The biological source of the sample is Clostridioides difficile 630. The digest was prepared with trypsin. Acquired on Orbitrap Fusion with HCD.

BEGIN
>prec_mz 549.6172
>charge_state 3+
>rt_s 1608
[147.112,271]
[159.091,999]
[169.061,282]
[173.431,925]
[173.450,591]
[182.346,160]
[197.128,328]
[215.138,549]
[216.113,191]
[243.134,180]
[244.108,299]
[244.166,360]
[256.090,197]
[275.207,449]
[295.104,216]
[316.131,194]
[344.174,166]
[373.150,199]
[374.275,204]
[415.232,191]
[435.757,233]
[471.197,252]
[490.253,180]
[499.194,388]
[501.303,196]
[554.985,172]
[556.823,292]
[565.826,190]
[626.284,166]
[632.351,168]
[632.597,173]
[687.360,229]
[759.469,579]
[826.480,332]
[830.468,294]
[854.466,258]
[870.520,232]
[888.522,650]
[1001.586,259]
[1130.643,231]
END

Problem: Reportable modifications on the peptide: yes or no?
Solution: The answer is no.

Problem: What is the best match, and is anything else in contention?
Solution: EGSGWEIESNALVKK
Probability: 99%

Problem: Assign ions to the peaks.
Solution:
147.112 y1
159.091 immonium W
169.061 b2-H2O
215.138 int(EI-CO)
216.113 int(GW-CO)
243.134 int(EI)
244.108 int(GW)
256.090 b3-H2O
275.207 y2
316.131 int(WE)
373.150 int(GWE)
374.275 y3
435.757 y8-H2O(2+)
499.194 b5-H2O
501.303 y9(2+)
556.823 y10-H2O(2+)
565.826 y10(2+)
759.469 y7
870.520 y8-H2O
888.522 y8
1001.586 y9
1130.643 y10

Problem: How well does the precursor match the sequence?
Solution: Calculation gives m/z 549.6177, hence an error of -0.8 ppm.

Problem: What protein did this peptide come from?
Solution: ABC-type transport system, iron-family extracellular solute-binding protein (CD630_35250, Q181C3), residues 260 to 274.